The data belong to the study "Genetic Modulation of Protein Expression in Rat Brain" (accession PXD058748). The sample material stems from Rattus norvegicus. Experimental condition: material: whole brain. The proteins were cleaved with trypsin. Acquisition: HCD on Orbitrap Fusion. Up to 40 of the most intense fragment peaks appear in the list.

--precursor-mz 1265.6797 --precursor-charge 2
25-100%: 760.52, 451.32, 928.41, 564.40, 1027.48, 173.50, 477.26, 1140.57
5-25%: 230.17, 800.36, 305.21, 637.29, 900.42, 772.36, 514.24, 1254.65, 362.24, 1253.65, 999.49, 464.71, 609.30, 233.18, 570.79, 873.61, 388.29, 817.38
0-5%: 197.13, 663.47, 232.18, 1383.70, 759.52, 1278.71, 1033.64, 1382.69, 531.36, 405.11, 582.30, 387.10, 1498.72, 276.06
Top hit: (tmtpro)-GDC(cam)YQVLIEDC(cam)IPVLK(tmtpro)
Estimated probability: 99%
Other possibilities: n/a
PTMs: a TMTpro tag on the N-terminus, carbamidomethylation on C3, carbamidomethylation on C11 and a TMTpro tag on K16; Elemental formula: C100[13C]14H186N22[15N]4O33S2; Mass error: -0.8 ppm; Explained intensity: 81%; Bonds covered: 15 of 15; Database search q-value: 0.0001; Measured neutral mass: 2529.345 Da; Order not fixed by the main ion series: none
Assignments:
- y1, 451.32
- y2, 564.40
- y3, 663.47
- y4, 760.52
- y5, 873.61
- y6, 1033.64
- b1, 362.24
- b2, 477.26
- b3, 637.29
- b4, 800.36
- b5, 928.41
- b6, 1027.48
- b7, 1140.57
- b8, 1253.65
- b9, 1382.69
- a3, 609.30
- a4, 772.36
- a5, 900.42
- a6, 999.49
- internal PV, 197.13
- internal DC(cam), 276.06
- internal EDC(cam)-H2O, 387.10
- internal EDC(cam), 405.11
- intact tag, 305.21
- b8 isotope, 1254.65
- b9 isotope, 1383.70